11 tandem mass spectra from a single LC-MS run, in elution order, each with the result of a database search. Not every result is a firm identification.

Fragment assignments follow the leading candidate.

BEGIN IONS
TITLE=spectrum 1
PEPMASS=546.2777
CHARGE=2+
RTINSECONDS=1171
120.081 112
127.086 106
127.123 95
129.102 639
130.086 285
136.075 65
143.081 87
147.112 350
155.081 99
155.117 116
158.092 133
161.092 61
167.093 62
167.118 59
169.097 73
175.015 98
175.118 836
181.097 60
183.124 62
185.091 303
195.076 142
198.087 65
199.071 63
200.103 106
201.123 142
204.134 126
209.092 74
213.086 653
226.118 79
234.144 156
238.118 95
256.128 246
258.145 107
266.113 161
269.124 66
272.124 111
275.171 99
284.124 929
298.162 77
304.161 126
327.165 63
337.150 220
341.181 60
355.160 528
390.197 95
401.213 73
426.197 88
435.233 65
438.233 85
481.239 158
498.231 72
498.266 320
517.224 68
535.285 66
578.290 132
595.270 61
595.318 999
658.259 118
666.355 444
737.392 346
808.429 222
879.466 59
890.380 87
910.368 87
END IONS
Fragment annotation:
175.118: y1 +R
304.161: y2 +E
401.213: y3 +P
498.266: y4 +P
595.318: y5 +P
298.162: y5++
666.355: y6 +A
737.392: y7 +A
808.429: y8 +A
879.466: y9 +A
213.086: b2 +[+26.0157]-EG
284.124: b3 +A
355.160: b4 +A
426.197: b5 +A
158.092: y1-NH3
481.239: y4-NH3
578.290: y5-NH3
195.076: b2-H2O
266.113: b3-H2O
337.150: b4-H2O
185.091: a2
256.128: a3
327.165: a4
143.081: int. AA
169.097: int. AP
200.103: int. GAA
Candidate: [+26.0157]-EGAAAAPPPER, very likely, 90%

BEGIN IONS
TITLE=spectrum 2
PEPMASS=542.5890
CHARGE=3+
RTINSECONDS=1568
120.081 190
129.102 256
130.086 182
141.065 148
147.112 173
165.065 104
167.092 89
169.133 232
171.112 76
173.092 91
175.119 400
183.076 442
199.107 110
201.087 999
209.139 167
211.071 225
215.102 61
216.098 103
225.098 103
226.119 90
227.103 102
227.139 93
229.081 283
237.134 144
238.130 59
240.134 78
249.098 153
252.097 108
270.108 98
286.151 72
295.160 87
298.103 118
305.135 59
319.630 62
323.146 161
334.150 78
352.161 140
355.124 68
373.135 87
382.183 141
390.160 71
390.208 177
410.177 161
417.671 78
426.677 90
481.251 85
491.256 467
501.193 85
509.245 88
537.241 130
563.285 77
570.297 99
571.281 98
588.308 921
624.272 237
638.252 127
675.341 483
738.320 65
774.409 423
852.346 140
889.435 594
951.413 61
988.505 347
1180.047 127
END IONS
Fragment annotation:
175.119: y1 +R
390.208: y3 +SQ
491.256: y4 +T
588.308: y5 +P
675.341: y6 +S
774.409: y7 +V
889.435: y8 +D
988.505: y9 +V
563.285: y10++ +H
229.081: b2 +[+26.0157]-DS
373.135: b4 +SG
501.193: b5 +Q
638.252: b6 +H
319.630: b6++
852.346: b8 +VD
426.677: b8++
951.413: b9 +V
286.151: y2-NH3
570.297: y5-H2O
571.281: y5-NH3
211.071: b2-H2O
298.103: b3-H2O
355.124: b4-H2O
417.671: b8-H2O++
201.087: a2
171.112: int. PT-CO
199.107: int. PT
209.139: int. HV-CO
215.102: int. VD
216.098: int. SQ
237.134: int. HV
323.146: int. GQH
352.161: int. HVD
410.177: int. SGQH
Candidate: [+26.0157]-DSSGQHVDVSPTSQR, very likely, 85%; or anything else, long shot, 15%

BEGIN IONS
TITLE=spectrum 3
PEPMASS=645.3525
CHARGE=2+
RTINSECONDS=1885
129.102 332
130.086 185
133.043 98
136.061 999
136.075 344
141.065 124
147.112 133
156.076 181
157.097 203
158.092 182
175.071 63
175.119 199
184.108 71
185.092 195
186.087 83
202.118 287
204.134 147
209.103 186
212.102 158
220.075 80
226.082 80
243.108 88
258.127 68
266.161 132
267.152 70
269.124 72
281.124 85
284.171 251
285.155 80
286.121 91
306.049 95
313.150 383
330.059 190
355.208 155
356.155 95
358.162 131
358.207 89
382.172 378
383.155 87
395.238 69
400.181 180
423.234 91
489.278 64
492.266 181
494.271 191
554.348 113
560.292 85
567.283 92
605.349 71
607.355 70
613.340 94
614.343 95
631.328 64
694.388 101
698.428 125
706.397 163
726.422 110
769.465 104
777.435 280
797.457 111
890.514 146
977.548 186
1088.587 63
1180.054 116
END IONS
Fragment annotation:
147.112: y1 +K
284.171: y2 +H
355.208: y3 +A
492.266: y4 +H
605.349: y5 +L
706.397: y6 +T
777.435: y7 +A
890.514: y8 +L
977.548: y9 +S
489.278: y9++
185.092: b2 +[+26.0157]-TG
313.150: b3 +Q
400.181: b4 +S
129.102: y1-H2O
130.086: y1-NH3
266.161: y2-H2O
1088.587: y10-NH3
382.172: b4-H2O
383.155: b4-NH3
157.097: a2
285.155: a3
423.234: int. ATLH
Candidate: [+26.0157]-TGQSLATLHAHK, very likely, 90%

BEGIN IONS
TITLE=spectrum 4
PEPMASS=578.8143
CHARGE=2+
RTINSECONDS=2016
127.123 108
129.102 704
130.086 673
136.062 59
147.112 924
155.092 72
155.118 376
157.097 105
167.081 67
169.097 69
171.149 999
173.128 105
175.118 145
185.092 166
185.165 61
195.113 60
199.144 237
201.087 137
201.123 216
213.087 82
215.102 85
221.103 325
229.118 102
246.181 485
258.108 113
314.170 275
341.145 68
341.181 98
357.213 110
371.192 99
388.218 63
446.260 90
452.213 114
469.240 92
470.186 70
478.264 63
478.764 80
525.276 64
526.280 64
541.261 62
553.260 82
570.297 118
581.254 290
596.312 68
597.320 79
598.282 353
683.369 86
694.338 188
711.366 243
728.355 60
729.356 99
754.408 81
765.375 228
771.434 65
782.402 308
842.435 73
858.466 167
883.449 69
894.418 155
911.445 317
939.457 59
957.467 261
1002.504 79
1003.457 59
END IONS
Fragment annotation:
147.112: y1 +K
246.181: y2 +V
446.260: y4 +AE
1002.504: y9
155.118: b1 +[+26.0157]-K
341.181: b3 +GE
469.240: b4 +Q
598.282: b5 +E
711.366: b6 +L
782.402: b7 +A
911.445: b8 +E
129.102: y1-H2O
130.086: y1-NH3
357.213: y3-H2O
195.113: b2-NH3
452.213: b4-NH3
581.254: b5-NH3
694.338: b6-NH3
765.375: b7-NH3
894.418: b8-NH3
127.123: a1
683.369: a6
754.408: a7
883.449: a8
570.297: precursor-NH3++
201.087: int. AE
201.123: int. EV-CO
229.118: int. EV
258.108: int. EQ
314.170: int. ELA
371.192: int. QEL
Candidate: [+26.0157]-KGEQELAEVK, very likely, 90%

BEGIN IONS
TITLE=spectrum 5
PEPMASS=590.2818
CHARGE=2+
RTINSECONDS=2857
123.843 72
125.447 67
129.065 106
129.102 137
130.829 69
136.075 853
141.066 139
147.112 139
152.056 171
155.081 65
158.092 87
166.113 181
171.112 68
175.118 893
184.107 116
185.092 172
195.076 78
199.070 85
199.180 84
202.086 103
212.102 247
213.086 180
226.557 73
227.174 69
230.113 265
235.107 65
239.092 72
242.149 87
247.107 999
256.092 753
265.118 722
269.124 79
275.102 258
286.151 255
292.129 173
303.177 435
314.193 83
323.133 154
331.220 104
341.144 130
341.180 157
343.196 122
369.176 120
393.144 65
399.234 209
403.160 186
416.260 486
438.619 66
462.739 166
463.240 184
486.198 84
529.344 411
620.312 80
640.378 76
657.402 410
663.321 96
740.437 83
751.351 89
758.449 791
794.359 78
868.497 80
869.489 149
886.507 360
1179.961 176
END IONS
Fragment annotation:
175.118: y1 +R
331.220: y2 +R
462.739: y7++
141.066: b2 +[+26.0157]-GG
256.092: b3 +D
369.176: b4 +L
158.092: y1-NH3
314.193: y2-NH3
663.321: y5-NH3
794.359: y6-NH3
341.180: a4
136.075: imm. Y
463.240: y7++ 13C
Candidate: [+26.0157]-GGDLMAYDRR, very likely, 85%; or anything else, long shot, 15%

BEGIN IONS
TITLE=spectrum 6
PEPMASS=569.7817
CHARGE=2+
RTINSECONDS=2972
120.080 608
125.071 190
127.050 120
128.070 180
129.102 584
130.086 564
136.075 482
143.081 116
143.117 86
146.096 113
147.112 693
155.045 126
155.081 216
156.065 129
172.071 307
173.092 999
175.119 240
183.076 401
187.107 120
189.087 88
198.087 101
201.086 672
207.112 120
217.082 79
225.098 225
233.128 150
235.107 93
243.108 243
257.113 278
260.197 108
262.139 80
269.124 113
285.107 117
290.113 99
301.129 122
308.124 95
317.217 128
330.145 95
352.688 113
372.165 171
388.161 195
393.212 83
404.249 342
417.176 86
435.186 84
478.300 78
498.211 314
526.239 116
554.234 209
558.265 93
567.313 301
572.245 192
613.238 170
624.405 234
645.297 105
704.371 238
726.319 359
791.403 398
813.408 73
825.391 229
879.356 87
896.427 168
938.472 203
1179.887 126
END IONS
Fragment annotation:
147.112: y1 +K
260.197: y2 +L
317.217: y3 +G
404.249: y4 +S
567.313: y5 +Y
704.371: y6 +H
352.688: y6++
791.403: y7 +S
938.472: y8 +F
201.086: b2 +[+26.0157]-SS
435.186: b4 +FS
572.245: b5 +H
879.356: b8 +YSG
129.102: y1-H2O
130.086: y1-NH3
183.076: b2-H2O
330.145: b3-H2O
417.176: b4-H2O
554.234: b5-H2O
173.092: a2
207.112: int. SF-CO
225.098: int. SH
235.107: int. SF
290.113: int. YSG-H2O
301.129: int. HY
308.124: int. YSG
372.165: int. FSH
388.161: int. SHY
120.080: imm. F
136.075: imm. Y
Candidate: [+26.0157]-SSFSHYSGLK, very likely, 90%

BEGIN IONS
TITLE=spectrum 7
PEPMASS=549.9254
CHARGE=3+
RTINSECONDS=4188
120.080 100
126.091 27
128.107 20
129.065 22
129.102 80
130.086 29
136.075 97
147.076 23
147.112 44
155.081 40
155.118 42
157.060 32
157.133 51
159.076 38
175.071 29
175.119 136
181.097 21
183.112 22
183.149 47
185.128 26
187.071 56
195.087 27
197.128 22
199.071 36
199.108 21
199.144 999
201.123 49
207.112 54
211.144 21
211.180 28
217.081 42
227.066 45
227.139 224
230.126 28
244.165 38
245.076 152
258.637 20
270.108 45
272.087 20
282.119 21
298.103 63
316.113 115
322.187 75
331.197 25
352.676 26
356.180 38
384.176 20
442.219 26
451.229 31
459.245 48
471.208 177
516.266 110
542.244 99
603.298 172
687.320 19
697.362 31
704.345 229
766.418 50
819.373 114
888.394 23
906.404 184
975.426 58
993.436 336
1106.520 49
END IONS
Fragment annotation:
175.119: y1 +R
322.187: y2 +F
459.245: y3 +H
230.126: y3++
516.266: y4 +G
258.637: y4++
603.298: y5 +S
704.345: y6 +T
352.676: y6++
819.373: y7 +D
906.404: y8 +S
993.436: y9 +S
1106.520: y10 +L
227.139: b2 +[+26.0157]-SL
356.180: b3 +E
471.208: b4 +D
542.244: b5 +A
442.219: y3-NH3
687.320: y6-NH3
888.394: y8-H2O
975.426: y9-H2O
199.144: a2
147.076: int. SS-CO
157.060: int. SS-H2O
157.133: int. AL-CO
159.076: int. DA-CO
175.071: int. SS
183.112: int. LS-H2O
185.128: int. AL
187.071: int. DA
195.087: int. GH
199.071: int. DT-H2O
201.123: int. LS
217.081: int. DT
227.066: int. ED-H2O
245.076: int. ED
282.119: int. SGH
298.103: int. EDA-H2O
316.113: int. EDA
120.080: imm. F
Candidate: [+26.0157]-SLEDALSSDTSGHFR, very likely, 85%; or anything else, long shot, 15%

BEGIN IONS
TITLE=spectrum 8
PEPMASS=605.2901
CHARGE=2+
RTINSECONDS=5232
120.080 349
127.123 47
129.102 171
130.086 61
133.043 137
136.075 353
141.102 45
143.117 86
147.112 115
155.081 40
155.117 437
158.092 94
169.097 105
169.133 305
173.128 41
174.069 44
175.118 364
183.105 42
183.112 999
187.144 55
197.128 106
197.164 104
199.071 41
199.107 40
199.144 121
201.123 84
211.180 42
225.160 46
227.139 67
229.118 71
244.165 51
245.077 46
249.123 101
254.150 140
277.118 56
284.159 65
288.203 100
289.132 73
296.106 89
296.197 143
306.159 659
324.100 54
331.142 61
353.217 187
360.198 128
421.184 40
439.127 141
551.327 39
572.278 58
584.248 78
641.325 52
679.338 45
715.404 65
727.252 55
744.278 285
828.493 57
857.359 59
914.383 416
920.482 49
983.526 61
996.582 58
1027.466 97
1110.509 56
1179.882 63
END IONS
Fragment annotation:
175.118: y1 +R
306.159: y2 +M
421.184: y3 +D
584.248: y4 +Y
744.278: y5 +C[+57.0215]
857.359: y6 +I
914.383: y7 +G
1027.466: y8 +L
183.112: b2 +[+26.0157]-VG
296.197: b3 +L
353.217: b4 +G
158.092: y1-NH3
289.132: y2-NH3
727.252: y5-NH3
155.117: a2
296.106: int. C[+57.0215]Y-CO
324.100: int. C[+57.0215]Y
331.142: int. GIC[+57.0215]
439.127: int. C[+57.0215]YD
133.043: imm. C(cam)
136.075: imm. Y
Candidate: [+26.0157]-VGLGIC[+57.0215]YDMR, very likely, 85%; or anything else, long shot, 15%

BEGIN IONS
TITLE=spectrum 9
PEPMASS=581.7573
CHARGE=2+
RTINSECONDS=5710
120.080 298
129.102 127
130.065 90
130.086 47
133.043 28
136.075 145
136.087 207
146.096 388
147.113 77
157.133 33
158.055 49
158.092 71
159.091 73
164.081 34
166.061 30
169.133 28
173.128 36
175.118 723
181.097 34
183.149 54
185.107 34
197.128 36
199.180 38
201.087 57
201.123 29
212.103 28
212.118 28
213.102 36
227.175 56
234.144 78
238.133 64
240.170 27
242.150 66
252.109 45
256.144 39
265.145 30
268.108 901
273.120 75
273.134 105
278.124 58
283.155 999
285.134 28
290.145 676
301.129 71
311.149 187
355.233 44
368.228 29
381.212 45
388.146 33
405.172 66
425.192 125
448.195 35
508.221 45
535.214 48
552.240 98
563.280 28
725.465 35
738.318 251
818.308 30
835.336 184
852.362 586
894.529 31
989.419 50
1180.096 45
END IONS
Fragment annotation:
175.118: y1 +R
290.145: y2 +D
405.172: y3 +D
552.240: y4 +F
738.318: y5 +W
852.362: y6 +N
989.419: y7 +H
311.149: b2 +[+26.0157]-FH
425.192: b3 +N
158.092: y1-NH3
273.120: y2-NH3
388.146: y3-NH3
535.214: y4-NH3
268.108: y4-NH3++
835.336: y6-NH3
146.096: a1
283.155: a2
252.109: int. HN
273.134: int. NW-CO
301.129: int. NW
448.195: int. NWF
120.080: imm. F
159.091: imm. W
Candidate: [+26.0157]-FHNWFDDR, very likely, 85%; or anything else, long shot, 15%

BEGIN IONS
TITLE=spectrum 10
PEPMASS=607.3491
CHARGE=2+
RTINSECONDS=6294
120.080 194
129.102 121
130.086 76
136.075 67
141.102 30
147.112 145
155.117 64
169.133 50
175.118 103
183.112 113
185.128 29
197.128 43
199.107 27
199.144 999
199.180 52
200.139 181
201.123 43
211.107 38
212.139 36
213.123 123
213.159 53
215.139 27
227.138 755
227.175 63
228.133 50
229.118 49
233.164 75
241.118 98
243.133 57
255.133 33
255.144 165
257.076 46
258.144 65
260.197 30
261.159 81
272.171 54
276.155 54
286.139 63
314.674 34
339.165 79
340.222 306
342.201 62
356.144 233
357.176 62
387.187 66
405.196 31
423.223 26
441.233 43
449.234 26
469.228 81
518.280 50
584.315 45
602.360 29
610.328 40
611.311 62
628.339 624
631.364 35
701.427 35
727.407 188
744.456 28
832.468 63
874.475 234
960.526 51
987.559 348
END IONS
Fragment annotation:
175.118: y1 +R
272.171: y2 +P
628.339: y6
314.674: y6++
727.407: y7 +V
874.475: y8 +F
987.559: y9 +L
227.138: b2 +[+26.0157]-SI
340.222: b3 +L
255.144: y2-NH3
610.328: y6-H2O
611.311: y6-NH3
199.144: a2
169.133: int. VP-CO
197.128: int. VP
199.107: int. PT
199.180: int. IL-CO
227.175: int. IL
233.164: int. LF-CO
261.159: int. LF
286.139: int. PTS
357.176: int. PTSA
120.080: imm. F
Candidate: [+26.0157]-SILFVPTSAPR, very likely, 85%; or anything else, long shot, 15%

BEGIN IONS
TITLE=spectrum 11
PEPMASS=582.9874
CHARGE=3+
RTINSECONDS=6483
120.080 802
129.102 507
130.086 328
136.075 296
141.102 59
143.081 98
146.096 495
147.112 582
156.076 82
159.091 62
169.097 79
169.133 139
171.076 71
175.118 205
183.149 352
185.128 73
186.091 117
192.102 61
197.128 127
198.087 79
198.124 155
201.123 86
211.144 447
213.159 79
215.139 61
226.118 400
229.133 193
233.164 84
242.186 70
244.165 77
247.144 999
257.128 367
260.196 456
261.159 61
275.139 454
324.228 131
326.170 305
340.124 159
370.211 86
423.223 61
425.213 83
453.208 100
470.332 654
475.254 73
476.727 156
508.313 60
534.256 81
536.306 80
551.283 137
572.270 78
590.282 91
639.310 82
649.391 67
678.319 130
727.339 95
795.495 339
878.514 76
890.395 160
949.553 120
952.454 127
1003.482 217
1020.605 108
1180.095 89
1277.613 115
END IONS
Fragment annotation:
147.112: y1 +K
260.196: y2 +L
470.332: y4 +PL
795.495: y7 +PID
1020.605: y9 +PQ
275.139: b2 +[+26.0157]-FT
475.254: b4 +IS
590.282: b5 +D
727.339: b6 +H
952.454: b8 +PQ
476.727: b8++
1277.613: b11 +PID
639.310: b11++
129.102: y1-H2O
130.086: y1-NH3
242.186: y2-H2O
257.128: b2-H2O
370.211: b3-H2O
572.270: b5-H2O
146.096: a1
247.144: a2
183.149: int. PI-CO
197.128: int. TI-H2O
198.124: int. PQ-CO
201.123: int. IS
211.144: int. PI
215.139: int. TI
226.118: int. PQ
324.228: int. PLL
326.170: int. PID
340.124: int. SDH
423.223: int. PIDP
453.208: int. ISDH
536.306: int. PIDPL
551.283: int. PQPID
649.391: int. PIDPLL
120.080: imm. F
Candidate: [+26.0157]-FTISDHPQPIDPLLK, likely, 80%; or anything else, long shot, 20%

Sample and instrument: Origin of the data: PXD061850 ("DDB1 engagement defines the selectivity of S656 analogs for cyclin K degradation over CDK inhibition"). The material is from Homo sapiens. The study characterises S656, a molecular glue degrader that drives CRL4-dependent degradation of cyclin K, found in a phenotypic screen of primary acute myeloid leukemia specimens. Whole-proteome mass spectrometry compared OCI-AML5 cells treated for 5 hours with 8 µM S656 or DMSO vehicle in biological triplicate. Recorded for this sample: strain: OCI-AML5; material: cells. The proteins underwent trypsin digestion. Fragment spectra were generated by HCD and measured on Q Exactive HF.